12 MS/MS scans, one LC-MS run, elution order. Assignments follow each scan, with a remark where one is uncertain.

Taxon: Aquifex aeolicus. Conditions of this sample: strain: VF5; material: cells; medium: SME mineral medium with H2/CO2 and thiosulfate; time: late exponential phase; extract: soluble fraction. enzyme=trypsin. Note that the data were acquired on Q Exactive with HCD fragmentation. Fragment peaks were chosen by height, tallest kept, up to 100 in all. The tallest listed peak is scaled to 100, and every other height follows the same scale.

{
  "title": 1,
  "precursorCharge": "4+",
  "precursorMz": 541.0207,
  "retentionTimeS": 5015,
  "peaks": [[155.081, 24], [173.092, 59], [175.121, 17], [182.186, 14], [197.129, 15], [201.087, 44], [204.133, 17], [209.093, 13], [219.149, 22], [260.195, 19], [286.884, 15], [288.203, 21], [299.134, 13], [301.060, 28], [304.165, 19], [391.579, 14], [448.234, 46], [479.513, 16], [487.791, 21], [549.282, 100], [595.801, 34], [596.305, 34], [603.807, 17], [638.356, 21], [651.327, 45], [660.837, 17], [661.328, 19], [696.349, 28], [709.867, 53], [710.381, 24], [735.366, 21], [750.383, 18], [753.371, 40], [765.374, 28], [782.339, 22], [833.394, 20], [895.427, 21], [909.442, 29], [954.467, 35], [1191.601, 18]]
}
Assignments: y1 +R (175.121), y2 +I (288.203), y3 +C[+57.0215] (448.234), y4 +T (549.282), y5 +F (696.349), y6 +G (753.371), b10^2+ (603.807), b11^2+ +N (660.837), y6-H2O (735.366)
Candidate: NKEIKPGFYENSGFTC[+57.0215]IR isolated at M+1
Conf.: fairly high

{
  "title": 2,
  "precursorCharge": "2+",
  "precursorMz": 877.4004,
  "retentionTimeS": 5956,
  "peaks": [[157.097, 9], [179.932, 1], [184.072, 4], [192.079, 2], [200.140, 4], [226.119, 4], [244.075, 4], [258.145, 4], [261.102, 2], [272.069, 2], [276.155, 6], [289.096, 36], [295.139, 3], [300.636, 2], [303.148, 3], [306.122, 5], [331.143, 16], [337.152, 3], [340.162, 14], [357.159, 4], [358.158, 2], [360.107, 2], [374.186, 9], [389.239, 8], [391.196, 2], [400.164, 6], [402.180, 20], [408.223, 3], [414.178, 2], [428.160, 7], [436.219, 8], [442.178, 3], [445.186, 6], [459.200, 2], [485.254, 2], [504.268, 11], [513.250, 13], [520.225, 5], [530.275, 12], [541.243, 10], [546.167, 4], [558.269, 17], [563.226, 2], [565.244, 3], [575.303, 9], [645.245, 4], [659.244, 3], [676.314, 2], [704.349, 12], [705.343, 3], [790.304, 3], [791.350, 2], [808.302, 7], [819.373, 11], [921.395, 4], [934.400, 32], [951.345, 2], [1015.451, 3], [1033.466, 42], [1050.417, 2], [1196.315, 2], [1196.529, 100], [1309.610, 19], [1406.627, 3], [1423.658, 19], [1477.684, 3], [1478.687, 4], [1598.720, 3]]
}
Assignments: y2 +EK (276.155), y3 +L (389.239), y4 +D (504.268), y5 +A (575.303), y6 +E (704.349), y7 +D (819.373), y8 +D (934.400), y9 +V (1033.466), y10 +Y (1196.529), y11 +I (1309.610), y12 +N (1423.658), b2 +GV (157.097), b3 +C[+71.0371] (331.143), b4 +N (445.186), b5 +I (558.269), y2-H2O (258.145), y9-H2O (1015.451), y12-NH3 (1406.627), b4-NH3 (428.160), b5-NH3 (541.243), a3 (303.148), a5 (530.275), internal C[+71.0371]N-CO (261.102), internal C[+71.0371]N (289.096), internal DLE (358.158), internal NIY (391.196), internal C[+71.0371]NI (402.180), internal C[+71.0371]NIY (565.244)
Candidate: GVC[+71.0371]NIYVDDEADLEK
Conf.: fairly high

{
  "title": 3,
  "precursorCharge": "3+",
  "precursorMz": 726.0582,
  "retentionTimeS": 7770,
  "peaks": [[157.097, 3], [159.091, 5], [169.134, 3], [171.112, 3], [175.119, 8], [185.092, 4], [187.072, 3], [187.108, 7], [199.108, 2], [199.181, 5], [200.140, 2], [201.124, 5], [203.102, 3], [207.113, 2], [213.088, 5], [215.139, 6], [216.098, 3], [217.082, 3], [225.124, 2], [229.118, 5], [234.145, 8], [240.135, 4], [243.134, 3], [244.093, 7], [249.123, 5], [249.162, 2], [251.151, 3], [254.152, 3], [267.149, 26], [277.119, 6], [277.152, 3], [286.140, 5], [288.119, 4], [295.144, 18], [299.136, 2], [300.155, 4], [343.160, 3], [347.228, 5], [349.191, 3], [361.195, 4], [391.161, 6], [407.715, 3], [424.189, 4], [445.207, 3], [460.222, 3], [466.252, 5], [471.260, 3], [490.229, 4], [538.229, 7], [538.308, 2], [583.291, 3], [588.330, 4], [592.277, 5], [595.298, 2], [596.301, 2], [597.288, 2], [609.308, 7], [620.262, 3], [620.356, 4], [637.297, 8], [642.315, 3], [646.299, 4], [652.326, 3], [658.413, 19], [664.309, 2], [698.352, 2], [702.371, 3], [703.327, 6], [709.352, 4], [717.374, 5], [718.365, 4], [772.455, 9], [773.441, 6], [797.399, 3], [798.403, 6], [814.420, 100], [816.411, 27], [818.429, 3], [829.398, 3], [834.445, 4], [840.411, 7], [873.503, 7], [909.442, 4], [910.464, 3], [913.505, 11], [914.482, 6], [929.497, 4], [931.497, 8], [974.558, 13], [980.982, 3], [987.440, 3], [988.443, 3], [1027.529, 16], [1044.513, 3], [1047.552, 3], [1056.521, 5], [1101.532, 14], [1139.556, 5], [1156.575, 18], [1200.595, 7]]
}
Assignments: y2 +SK (234.145), y3 +I (347.228), y6 +PTL (658.413), y7 +N (772.455), y8 +T (873.503), y9 +T (974.558), b2 +KA (200.140), b4 +ME (460.222), b5 +W (646.299), b6 +G (703.327), b7 +I (816.411), b8 +L (929.497), b9 +D (1044.513), b10 +G (1101.532), b11 +V (1200.595), b17^2+ (914.482), y17-H2O^2+ (913.505), b6-H2O^2+ (343.160), b7-H2O (798.403), b12-H2O^2+ (642.315), internal LDG (286.140), Imm-W (159.091)
Candidate: KAMEWGILDGVTTNPTLISK isolated at M+2
Conf.: high

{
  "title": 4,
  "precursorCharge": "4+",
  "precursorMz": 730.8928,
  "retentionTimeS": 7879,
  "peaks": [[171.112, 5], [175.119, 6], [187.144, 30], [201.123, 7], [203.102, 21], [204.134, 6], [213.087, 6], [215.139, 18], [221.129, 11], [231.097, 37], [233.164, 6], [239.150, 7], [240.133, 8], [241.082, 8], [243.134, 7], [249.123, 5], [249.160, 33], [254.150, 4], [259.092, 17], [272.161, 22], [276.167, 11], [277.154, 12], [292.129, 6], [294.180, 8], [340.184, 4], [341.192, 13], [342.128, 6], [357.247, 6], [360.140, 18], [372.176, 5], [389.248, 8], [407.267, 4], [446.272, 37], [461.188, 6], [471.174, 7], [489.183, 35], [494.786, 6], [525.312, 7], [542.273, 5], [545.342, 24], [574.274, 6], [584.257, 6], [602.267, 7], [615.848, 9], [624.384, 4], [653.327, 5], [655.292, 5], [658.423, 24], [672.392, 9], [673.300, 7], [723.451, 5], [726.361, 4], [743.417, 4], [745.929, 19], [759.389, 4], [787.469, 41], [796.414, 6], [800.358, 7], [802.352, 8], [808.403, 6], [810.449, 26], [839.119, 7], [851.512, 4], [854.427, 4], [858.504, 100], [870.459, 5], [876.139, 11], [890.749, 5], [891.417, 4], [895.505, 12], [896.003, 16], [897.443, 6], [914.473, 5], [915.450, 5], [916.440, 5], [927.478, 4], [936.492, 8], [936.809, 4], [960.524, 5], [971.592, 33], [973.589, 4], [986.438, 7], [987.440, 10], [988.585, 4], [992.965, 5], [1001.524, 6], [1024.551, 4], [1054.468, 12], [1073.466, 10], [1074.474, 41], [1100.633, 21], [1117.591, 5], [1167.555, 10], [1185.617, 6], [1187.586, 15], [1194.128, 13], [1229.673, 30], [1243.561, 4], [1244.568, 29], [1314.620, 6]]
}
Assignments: y2 +GK (204.134), y3 +H (341.192), y5 +AI (525.312), y6 +V (624.384), y7 +V (723.451), y8 +Q (851.512), y9^2+ +H (494.786), y10 +E (1117.591), y11^2+ +L (615.848), y12^2+ +L (672.392), y13^2+ +F (745.929), y14^2+ +E (810.449), y16^2+ +GI (895.505), y18^2+ +EE (1024.551), y21^2+ +PLE (1194.128), y21^3+ (796.414), y22^3+ +K (839.119), b2 +LY (277.154), b8 (1001.524), b10 +EG (1187.586), y21-NH3^2+ (1185.617), a2 (249.160), y16^2+ isotope (896.003)
Candidate: LYQKPLEEEGIEFLLEHQVVAIHGK isolated at M+1
Conf.: fairly high

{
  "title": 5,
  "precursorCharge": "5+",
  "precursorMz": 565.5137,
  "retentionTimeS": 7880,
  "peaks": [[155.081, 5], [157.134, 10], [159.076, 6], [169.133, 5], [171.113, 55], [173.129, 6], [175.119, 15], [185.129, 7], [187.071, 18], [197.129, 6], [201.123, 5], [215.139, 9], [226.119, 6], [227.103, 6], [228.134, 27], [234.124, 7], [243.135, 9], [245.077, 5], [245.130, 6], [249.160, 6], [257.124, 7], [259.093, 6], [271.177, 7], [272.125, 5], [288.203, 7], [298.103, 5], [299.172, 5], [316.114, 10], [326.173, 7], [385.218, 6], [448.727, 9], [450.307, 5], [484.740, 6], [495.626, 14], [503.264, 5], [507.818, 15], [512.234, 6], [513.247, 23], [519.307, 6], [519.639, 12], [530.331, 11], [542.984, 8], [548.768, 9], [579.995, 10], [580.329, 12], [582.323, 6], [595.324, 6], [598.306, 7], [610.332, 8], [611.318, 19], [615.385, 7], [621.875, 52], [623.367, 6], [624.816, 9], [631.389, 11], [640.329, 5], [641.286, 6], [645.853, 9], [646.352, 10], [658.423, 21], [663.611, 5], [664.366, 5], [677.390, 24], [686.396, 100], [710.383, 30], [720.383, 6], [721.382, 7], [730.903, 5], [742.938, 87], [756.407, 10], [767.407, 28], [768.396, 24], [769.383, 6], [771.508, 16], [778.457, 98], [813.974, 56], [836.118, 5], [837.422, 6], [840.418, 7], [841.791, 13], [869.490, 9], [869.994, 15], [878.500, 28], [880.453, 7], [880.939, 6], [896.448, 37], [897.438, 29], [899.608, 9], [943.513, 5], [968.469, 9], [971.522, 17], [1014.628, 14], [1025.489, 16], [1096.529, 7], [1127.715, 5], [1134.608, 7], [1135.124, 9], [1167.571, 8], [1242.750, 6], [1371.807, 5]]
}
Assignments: y1 +R (175.119), y2 +L (288.203), y4 +EI (530.331), y5 +K (658.423), y6 +I (771.508), y7 +K (899.608), y7^2+ (450.307), y8 +D (1014.628), y8^2+ (507.818), y9 +I (1127.715), y10 +D (1242.750), y10^2+ (621.875), y11 +E (1371.807), y11^2+ (686.396), y12^2+ +L (742.938), y12^3+ (495.626), y13^2+ +A (778.457), y13^3+ (519.307), y14^2+ +A (813.974), y14^3+ (542.984), y15^2+ +E (878.500), y17^2+ +GE (971.522), y20^3+ +PEV (756.407), y23^3+ +GAK (841.791), b2 +GL (171.113), b3 +G (228.134), b4 +A (299.172), b13^2+ (598.306), y2-NH3 (271.177), y11-H2O^2+ (677.390), y15-H2O^2+ (869.490), y15-NH3^2+ (869.994), b14-H2O^2+ (624.816), internal AL-CO (157.134), internal GE-CO (159.076), internal AL (185.129), internal GE (187.071), internal LE-CO (215.139), internal PE (227.103), internal LE (243.135), internal ED (245.077), internal GAGA (257.124), internal EE (259.093), internal EAA (272.125), internal GEE-H2O (298.103), internal GEE (316.114), internal PEV (326.173), internal PEVGE (512.234), y13^3+ isotope (519.639)
Candidate: GLGAGAKPEVGEEAALEDIDKIKEILR isolated at M+2
Conf.: high

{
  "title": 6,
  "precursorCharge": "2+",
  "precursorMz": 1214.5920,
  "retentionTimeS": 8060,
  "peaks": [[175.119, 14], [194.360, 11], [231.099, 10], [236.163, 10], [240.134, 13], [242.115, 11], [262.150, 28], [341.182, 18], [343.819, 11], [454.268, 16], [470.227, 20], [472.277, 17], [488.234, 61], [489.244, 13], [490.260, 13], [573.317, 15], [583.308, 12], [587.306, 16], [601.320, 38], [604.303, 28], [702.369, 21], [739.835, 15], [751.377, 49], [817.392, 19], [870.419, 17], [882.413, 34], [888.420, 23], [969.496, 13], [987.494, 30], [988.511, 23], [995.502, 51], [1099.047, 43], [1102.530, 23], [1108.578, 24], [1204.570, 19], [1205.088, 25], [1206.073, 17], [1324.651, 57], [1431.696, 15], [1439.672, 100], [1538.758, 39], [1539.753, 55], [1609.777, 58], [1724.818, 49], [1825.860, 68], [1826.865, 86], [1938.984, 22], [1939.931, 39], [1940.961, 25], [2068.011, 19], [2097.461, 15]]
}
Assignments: y1 +R (175.119), y2 +S (262.150), y4 +VE (490.260), y5 +N (604.303), y6 +F (751.377), y7 +M (882.413), y8 +L (995.502), y9 +I (1108.578), y11 +SE (1324.651), y12 +D (1439.672), y13 +V (1538.758), y14 +A (1609.777), y15 +D (1724.818), y16 +T (1825.860), y17 +L (1938.984), y18 +E (2068.011), b2 +TE (231.099), b4 +KE (488.234), b5 +L (601.320), b6 +T (702.369), b7 +D (817.392), b8 +A (888.420), b9 +V (987.494), b10 +D (1102.530), b13 +SEI (1431.696), b3-H2O (341.182), b4-H2O (470.227), b5-H2O (583.308), b8-H2O (870.419), b9-H2O (969.496), precursor-H2O^2+ (1204.570), precursor-NH3^2+ (1205.088), internal KELT (472.277), y13 isotope (1539.753), y16 isotope (1826.865)
Candidate: TEKELTDAVDSEILMFNVESR isolated at M+2
Conf.: high

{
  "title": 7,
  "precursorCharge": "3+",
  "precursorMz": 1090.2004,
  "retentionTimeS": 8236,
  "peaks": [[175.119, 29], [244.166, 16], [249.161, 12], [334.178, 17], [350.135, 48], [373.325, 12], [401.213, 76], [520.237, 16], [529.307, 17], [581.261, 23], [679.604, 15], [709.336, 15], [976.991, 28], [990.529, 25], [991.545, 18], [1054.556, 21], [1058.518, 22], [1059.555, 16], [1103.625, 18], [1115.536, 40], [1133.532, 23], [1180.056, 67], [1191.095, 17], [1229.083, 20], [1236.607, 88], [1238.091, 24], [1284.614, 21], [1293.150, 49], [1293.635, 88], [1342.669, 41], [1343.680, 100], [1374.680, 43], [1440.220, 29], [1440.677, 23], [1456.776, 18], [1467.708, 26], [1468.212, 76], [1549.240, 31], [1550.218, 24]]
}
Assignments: y1 +R (175.119), y3 +PE (401.213), y4 +K (529.307), y8 (990.529), y9 +L (1103.625), y16^2+ (976.991), y17^2+ +Y (1058.518), y18^2+ +N (1115.536), y19^2+ +E (1180.056), y20^2+ +L (1236.607), y21^2+ +L (1293.150), y22^2+ +Y (1374.680), y24^2+ +GE (1467.708), y25^2+ +Y (1549.240), b3 +GIY (334.178), b5 +GE (520.237), y21-NH3^2+ (1284.614), internal YGE (350.135), y24^2+ isotope (1468.212)
Candidate: GIYGEYLLENYSEEDFNKLANYIKPER isolated at M+1
Conf.: high

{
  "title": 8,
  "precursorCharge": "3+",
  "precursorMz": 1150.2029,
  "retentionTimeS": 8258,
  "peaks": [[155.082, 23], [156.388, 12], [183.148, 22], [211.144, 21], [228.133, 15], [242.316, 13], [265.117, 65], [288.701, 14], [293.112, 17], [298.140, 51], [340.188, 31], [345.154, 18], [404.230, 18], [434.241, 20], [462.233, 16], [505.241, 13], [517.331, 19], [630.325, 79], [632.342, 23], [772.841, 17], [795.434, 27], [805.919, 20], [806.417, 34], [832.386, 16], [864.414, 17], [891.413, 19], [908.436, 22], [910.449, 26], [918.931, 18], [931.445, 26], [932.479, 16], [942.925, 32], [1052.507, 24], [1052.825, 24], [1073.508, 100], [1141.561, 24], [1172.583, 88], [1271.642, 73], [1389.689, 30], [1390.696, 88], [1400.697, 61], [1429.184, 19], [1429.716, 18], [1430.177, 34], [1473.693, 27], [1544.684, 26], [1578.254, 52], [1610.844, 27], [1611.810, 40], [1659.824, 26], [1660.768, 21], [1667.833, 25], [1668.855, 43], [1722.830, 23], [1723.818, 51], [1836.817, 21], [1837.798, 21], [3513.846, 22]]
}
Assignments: y4 (517.331), y6 +YD (795.434), y7 +D (910.449), y8 +Y (1073.508), y9 +V (1172.583), y10 +V (1271.642), y11 +E (1400.697), y13 +PL (1610.844), y13^2+ (805.919), y14 +G (1667.833), y23^2+ (1429.184), b2 +EY (293.112), y17-H2O^2+ (1052.507), a2 (265.117), internal PAE (298.140), internal EPI (340.188), y13^2+ isotope (806.417)
Candidate: EYPAEPIHVC[+57.0215]EFC[+57.0215]FGPLEVVYDYDEIKK isolated at M+2
Conf.: fairly high

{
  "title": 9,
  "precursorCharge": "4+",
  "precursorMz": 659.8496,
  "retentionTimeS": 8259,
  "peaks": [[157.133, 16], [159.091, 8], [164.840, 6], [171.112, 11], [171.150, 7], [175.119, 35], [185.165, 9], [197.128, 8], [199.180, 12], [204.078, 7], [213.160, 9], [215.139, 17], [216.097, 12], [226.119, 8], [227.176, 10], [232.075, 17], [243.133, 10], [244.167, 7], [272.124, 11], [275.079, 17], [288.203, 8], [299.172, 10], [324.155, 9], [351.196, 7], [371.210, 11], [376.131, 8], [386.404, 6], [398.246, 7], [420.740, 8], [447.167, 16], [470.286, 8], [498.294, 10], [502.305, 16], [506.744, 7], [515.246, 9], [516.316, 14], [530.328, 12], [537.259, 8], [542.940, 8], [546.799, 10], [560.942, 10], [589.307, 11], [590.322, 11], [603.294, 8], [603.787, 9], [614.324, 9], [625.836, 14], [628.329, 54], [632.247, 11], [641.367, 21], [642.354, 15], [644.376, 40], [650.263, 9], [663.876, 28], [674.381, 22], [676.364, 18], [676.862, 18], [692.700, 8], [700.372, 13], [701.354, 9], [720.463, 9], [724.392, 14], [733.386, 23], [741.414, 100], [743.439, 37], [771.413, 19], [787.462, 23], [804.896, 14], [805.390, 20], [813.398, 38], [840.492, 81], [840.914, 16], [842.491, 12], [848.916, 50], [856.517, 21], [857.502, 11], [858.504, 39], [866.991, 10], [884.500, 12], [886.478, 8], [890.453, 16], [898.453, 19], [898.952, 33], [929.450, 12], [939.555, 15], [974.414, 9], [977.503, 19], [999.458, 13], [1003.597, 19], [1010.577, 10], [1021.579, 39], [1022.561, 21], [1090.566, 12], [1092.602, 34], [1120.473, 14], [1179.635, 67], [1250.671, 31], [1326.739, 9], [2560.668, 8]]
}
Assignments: y1 +R (175.119), y5 (674.381), y6 +L (787.462), y7 +A (858.504), y8 +Y (1021.579), y9 +A (1092.602), y9^2+ (546.799), y10 +S (1179.635), y10^2+ (590.322), y11 +A (1250.671), y11^2+ (625.836), y12^2+ +T (676.364), y13^2+ +N (733.386), y14^2+ +C[+57.0215] (813.398), y15^2+ +A (848.916), y16^2+ +V (898.453), b5 (515.246), b6 +L (628.329), b7 +L (741.414), b7^2+ (371.210), b8 +V (840.492), b8^2+ (420.740), b9 +V (939.555), b9^2+ (470.286), b10 +A (1010.577), y14-NH3^2+ (804.896), b2-H2O (226.119), b7-NH3 (724.392), internal VA (171.112), internal LV-CO (185.165), internal LL-CO (199.180), internal AC[+57.0215]-CO (204.078), internal LV (213.160), internal LE-CO (215.139), internal NT (216.097), internal LL (227.176), internal AC[+57.0215] (232.075), internal LE (243.133), internal GVD (272.124), internal C[+57.0215]N (275.079), internal C[+57.0215]NT (376.131), internal AC[+57.0215]NT (447.167), y12^2+ isotope (676.862), y16^2+ isotope (898.952)
Candidate: DKGVDLLVVAC[+57.0215]NTASAYALEELKR isolated at M+1
Conf.: high

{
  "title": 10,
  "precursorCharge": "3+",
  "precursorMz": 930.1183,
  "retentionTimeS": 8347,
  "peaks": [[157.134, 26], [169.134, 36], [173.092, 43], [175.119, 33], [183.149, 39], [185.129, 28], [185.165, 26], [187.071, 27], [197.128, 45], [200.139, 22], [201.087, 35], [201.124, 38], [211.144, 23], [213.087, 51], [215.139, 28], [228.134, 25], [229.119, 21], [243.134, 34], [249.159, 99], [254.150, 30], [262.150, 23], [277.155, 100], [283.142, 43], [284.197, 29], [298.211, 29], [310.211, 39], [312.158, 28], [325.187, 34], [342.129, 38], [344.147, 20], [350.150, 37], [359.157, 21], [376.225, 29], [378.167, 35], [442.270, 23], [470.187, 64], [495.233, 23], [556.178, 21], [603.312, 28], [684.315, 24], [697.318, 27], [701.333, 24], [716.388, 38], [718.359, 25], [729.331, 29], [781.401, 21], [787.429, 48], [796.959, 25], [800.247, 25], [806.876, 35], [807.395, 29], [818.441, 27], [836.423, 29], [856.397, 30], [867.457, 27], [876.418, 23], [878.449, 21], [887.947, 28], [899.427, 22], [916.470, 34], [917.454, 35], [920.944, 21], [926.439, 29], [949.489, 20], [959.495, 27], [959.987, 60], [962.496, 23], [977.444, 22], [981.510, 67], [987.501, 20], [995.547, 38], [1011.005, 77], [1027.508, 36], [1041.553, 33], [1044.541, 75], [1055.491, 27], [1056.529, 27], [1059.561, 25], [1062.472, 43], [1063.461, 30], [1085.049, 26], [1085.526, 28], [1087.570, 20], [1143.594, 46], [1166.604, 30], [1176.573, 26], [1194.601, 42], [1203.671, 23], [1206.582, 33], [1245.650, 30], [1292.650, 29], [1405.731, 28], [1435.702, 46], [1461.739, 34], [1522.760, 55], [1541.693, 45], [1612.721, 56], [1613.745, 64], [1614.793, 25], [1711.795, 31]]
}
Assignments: y5 (603.312), y6 +L (716.388), y7 +A (787.429), y8 +E (916.470), y9 +Q (1044.541), y10 +V (1143.594), b2 +AL (185.129), b4 +YM[+15.9949] (495.233), b6 +AY (729.331), b9 +FGE (1062.472), y9-NH3 (1027.508), a2 (157.134), a6 (701.333)
Candidate: ALYM[+15.9949]AYFGELPDEQVQEALNNDLK isolated at M+1
Conf.: medium
Close rivals: ALYM[+15.9949]AYFGELPDEQ[+0.9840]VQEALNNDLK [very low]
Deamidation and a 13C precursor both add about 1 Da.

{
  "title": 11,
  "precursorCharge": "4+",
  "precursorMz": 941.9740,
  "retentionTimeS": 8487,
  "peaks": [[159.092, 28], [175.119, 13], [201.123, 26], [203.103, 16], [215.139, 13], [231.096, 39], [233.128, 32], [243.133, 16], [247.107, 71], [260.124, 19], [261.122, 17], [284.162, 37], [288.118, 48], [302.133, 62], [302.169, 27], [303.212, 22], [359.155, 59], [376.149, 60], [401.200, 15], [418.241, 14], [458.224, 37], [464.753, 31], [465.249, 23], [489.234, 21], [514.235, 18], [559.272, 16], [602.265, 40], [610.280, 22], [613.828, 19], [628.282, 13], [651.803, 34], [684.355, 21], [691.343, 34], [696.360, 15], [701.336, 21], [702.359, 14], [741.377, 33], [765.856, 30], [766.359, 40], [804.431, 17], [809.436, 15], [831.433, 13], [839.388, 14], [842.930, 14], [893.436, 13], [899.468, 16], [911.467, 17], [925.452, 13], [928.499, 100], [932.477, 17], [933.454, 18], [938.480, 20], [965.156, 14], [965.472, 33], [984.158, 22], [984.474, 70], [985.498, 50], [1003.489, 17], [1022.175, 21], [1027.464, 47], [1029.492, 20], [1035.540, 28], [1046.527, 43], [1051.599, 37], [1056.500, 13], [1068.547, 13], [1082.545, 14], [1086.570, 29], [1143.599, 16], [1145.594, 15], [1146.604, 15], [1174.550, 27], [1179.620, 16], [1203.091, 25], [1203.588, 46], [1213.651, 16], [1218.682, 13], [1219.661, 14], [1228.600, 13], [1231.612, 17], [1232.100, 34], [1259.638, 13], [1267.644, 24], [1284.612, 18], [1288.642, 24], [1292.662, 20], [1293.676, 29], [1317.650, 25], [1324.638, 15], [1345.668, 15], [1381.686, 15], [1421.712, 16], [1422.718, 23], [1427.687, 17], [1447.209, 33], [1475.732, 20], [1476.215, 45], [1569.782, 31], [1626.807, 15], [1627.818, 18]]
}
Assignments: y2 +RK (303.212), y3 +D (418.241), y7 (928.499), y7^2+ (464.753), y9 +WV (1213.651), y13 (1569.782), y20^2+ (1203.091), y21^2+ +L (1259.638), y24^2+ +PYD (1447.209), b2 +[+57.0215]-TE (288.118), b3 +A (359.155), b4 +V (458.224), b5 +T (559.272), y7-NH3 (911.467), b7-H2O (741.377), a2 (260.124), internal TSL-H2O (284.162), internal TSL (302.169), internal PYD (376.149), internal EAVT (401.200), internal LPYD (489.234), Imm-W (159.092), y20^2+ isotope (1203.588)
Candidate: [+57.0215]-TEAVTSLLPYDLGWENVHIGPSDWVPWLNDRK
Conf.: very low

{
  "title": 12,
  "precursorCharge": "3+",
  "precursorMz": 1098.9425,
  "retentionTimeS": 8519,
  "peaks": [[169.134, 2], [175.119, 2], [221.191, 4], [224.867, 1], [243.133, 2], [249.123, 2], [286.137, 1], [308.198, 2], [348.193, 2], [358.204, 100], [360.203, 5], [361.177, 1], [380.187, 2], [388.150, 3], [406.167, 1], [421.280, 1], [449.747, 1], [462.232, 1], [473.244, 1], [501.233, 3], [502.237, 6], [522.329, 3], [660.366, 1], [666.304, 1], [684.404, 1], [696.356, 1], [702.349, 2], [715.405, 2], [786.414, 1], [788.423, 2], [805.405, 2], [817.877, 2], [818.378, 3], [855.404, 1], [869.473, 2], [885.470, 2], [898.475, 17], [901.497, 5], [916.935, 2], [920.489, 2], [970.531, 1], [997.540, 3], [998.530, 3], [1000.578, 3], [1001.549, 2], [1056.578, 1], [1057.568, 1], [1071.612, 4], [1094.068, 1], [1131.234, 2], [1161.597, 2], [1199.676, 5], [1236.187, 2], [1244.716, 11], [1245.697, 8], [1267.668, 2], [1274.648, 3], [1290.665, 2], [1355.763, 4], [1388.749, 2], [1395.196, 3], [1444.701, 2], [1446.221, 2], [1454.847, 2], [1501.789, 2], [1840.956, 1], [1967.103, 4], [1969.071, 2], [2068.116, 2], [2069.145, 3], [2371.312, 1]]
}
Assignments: y1 +R (175.119), y3 +GE (361.177), y4 +T (462.232), y7 +NVI (788.423), y8 +L (901.497), y9 +V (1000.578), y10 +A (1071.612), y11 +Q (1199.676), y13 +GV (1355.763), y14 +V (1454.847), y19 (1967.103), y20 +T (2068.116), y24^2+ (1244.716), b7 (805.405), y24-NH3^2+ (1236.187)
Candidate: VEKDLGYPPLLTPSSQIVGVQAVLNVITGER isolated at M+2
Conf.: fairly high